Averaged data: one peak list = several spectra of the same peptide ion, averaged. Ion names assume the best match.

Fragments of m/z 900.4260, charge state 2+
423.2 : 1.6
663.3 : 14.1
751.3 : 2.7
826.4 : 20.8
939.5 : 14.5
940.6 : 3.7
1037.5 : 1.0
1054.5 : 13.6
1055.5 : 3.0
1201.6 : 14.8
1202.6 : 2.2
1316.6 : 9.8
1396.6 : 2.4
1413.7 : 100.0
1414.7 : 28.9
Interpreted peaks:
663.3 y6
826.4 y7
939.5 y8
940.6 y8 13C
1037.5 y9-17
1054.5 y9
1055.5 y9 13C
1201.6 y10
1202.6 y10 13C
1316.6 y11
1396.6 y12-17
1413.7 y12
1414.7 y12 13C
Suggested sequence: SADIPDFDLYSSNTVR
Posterior probability: 0.90
Modifications: none | Calculated mass: 1798.8374 Da | Explained intensity: 98% | Bonds covered: 7 of 15 | Protein: Lipopolysaccharide core heptose(II)-phosphate phosphatase (ais, P45565) | Position in protein: 95-110

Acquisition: The material is from Escherichia coli. MS/MS fragmentation: HCD. Fragment m/z values are accurate only to about 0.5.